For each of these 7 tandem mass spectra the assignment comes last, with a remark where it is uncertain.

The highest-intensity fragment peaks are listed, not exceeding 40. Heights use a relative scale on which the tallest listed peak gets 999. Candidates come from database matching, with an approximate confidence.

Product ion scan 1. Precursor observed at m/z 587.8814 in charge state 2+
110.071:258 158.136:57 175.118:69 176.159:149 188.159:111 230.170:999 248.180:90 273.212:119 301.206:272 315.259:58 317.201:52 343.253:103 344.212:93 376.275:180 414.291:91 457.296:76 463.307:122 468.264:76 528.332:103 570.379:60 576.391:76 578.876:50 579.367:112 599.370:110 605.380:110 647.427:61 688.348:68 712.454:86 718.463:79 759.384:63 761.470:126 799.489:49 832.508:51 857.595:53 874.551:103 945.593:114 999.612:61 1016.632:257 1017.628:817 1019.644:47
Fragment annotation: y1 376.28; y2 463.31; y3 576.39; y4 647.43; y5 761.47; y6 874.55; b1 301.21; b2 414.29; b3 528.33; b4 599.37; b5 712.45; b6 799.49; a1 273.21; precursor-H2O++ 578.88; precursor-NH3++ 579.37; cleaved tag 230.17
Putative IDs:
1. [+229.1629]-AINALSK[+229.1629] (95%)

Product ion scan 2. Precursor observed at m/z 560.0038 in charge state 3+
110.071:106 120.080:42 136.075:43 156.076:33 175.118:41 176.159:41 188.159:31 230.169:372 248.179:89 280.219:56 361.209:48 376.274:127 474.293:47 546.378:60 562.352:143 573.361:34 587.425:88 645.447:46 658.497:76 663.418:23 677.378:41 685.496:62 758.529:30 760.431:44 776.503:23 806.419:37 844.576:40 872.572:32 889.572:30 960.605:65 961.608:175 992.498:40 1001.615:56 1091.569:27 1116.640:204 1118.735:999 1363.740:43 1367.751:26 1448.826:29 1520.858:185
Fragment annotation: y1 376.27; y2 562.35; y3 677.38; y4 806.42; y5 992.50; y6 1091.57; b1 587.43; b3 872.57; b4 1001.62; b5 1116.64; a2 658.50; a3 844.58; cleaved tag 230.17
Putative IDs:
1. [+229.1629]-K[+229.1629]VWEDWK[+229.1629] (98%)

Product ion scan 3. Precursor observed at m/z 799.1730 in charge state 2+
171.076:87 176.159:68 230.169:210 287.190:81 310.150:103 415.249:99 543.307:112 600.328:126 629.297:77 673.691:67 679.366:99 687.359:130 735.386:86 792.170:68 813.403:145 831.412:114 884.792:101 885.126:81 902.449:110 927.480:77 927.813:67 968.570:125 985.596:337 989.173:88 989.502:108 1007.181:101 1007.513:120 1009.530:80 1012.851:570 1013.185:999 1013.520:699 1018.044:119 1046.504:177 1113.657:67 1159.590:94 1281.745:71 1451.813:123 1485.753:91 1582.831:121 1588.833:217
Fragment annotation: none made
Putative IDs: unidentified

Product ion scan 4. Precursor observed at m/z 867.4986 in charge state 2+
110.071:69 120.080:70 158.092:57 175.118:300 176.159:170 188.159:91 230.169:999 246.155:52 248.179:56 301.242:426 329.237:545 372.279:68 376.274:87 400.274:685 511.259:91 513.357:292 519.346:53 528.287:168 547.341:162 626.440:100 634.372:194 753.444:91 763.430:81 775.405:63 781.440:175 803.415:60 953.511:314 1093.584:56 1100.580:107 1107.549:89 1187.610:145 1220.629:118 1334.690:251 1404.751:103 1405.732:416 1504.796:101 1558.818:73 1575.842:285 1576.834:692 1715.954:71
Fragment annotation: none made
Putative IDs: no reliable match

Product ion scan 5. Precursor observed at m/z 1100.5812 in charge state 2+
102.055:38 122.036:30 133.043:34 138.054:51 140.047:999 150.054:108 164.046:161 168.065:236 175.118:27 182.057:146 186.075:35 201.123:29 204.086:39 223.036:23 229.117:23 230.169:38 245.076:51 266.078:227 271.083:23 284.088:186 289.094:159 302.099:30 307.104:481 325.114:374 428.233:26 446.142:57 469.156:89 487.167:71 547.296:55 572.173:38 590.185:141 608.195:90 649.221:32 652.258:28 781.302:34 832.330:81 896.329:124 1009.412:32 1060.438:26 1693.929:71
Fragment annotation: none made
Putative IDs: unassigned

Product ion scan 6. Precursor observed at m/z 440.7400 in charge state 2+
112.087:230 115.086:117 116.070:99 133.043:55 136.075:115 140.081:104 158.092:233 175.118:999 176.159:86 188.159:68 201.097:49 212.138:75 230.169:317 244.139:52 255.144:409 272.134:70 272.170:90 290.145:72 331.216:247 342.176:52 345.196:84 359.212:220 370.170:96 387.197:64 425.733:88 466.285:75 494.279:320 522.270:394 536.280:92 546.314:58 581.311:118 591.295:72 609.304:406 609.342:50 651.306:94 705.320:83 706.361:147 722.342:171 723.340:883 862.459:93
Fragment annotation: none made
Putative IDs: no confident match

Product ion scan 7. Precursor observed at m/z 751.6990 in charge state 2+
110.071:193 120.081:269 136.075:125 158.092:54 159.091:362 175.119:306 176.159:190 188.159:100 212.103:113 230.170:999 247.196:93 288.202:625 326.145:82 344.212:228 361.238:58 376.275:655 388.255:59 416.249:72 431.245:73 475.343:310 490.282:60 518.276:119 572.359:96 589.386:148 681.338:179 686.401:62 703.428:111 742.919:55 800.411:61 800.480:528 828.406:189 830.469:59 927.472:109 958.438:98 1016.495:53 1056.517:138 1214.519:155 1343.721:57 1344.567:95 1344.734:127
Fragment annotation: none made
Putative IDs: no reliable match

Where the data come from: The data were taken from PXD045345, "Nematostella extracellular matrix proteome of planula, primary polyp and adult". Biological source: Nematostella vectensis. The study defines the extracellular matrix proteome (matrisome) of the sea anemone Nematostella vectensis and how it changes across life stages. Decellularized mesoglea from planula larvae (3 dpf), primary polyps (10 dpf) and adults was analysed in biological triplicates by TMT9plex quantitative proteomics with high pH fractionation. The enzyme used for digestion was trypsin. Data acquired on Q Exactive.